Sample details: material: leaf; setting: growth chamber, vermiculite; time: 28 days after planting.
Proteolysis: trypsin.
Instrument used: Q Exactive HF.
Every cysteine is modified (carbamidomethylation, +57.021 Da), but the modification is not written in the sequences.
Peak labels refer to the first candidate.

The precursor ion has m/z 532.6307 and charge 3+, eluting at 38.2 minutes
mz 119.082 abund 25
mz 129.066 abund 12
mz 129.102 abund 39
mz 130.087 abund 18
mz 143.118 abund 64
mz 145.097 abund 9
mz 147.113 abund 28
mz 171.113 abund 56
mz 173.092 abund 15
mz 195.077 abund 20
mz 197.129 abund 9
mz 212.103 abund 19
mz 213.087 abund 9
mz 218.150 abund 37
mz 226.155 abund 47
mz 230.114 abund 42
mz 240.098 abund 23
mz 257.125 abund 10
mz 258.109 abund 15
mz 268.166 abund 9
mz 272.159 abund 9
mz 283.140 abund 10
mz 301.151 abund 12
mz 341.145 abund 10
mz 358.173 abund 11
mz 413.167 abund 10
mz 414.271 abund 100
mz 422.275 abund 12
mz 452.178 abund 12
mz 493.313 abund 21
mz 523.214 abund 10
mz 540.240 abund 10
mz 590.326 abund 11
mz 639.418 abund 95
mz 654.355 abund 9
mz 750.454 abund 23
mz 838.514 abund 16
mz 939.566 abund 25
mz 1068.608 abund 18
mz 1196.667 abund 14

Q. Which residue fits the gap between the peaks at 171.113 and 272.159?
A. The gap is 101.046, which matches threonine (T), residue mass 101.048.

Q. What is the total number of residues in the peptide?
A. A total of 15 residues.

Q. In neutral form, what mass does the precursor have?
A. (m/z − 1.00728) × 3 = 1594.870 Da.

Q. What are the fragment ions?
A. 129.102: y1-H2O | 130.087: y1-NH3 | 143.118: a2 | 145.097: internal AT-CO | 147.113: y1 | 171.113: b2 | 173.092: internal AT | 197.129: internal PV | 212.103: internal TQ-H2O | 218.150: y2 | 226.155: internal PK | 230.114: internal TQ | 240.098: internal QE-H2O | 257.125: internal QQ | 258.109: internal QE | 268.166: internal PVA | 272.159: b3 | 283.140: internal ATQ-H2O | 301.151: internal ATQ | 358.173: internal TQQ | 414.271: y4 | 422.275: internal PKPV | 493.313: internal PKPVA | 590.326: y11-NH3^2 | 639.418: y6 | 654.355: y12-NH3^2 | 750.454: y7-NH3 | 838.514: y8 | 939.566: y9 | 1068.608: y10 | 1196.667: y11

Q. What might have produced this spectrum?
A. VATQQETAQPKPVAK
Certainty: 0.99
Competing matches: n/a

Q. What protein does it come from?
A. NAD(P)-binding domain-containing protein (LOC100779056, I1LQ66), residues 361 to 375.

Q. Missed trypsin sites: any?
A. Missed cleavages: none.